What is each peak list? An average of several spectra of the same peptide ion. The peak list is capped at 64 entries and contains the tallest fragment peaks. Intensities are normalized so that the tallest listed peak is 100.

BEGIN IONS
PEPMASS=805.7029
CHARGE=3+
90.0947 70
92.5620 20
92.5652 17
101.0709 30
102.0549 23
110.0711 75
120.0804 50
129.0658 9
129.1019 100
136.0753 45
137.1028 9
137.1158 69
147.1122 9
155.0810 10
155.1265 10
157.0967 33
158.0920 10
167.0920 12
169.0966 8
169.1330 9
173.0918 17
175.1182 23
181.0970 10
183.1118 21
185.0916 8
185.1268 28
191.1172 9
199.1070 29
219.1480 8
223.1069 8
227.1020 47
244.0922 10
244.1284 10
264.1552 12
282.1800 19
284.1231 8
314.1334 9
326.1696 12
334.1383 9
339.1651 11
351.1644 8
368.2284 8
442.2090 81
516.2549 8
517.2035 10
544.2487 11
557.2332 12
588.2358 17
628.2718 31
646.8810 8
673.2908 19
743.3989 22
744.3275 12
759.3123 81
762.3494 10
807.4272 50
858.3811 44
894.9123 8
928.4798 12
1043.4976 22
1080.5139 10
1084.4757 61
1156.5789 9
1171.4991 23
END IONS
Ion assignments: y1 185.1268, y2 282.1800, y3 442.2090, y4 557.2332, y5 628.2718, y6 759.3123, y7 858.3811, y9 1084.4757, y10 1171.4991, b2 157.0967, b3 244.1284, b5 544.2487, b6 673.2908, b7 744.3275, a2 129.1019, a5 516.2549, int. TA-18 155.0810, int. TA 173.0918, int. SP 185.0916, int. PE-28 199.1070, int. PE 227.1020, int. SPE 314.1334, int. PEV 326.1696, int. SYHE 517.2035, immonium E 102.0549, immonium H 110.0711, immonium Y 136.0753
Assignment: GVSYHEAKAETASPEVMADC[Carbamidomethyl]PR[Label:13C(6)15N(4)] (prob. 99%)
Monoisotopic mass: 2414.0870 Da
Explained intensity: 57%
Bonds covered: 14 of 21
Protein: Quinoprotein glucose dehydrogenase (gcd, P15877)
Order not shown by the fragments: G1-V2, Y4-H5, K8-A12, P14-E15

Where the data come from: The sample derives from Escherichia coli. The fragmentation method was HCD.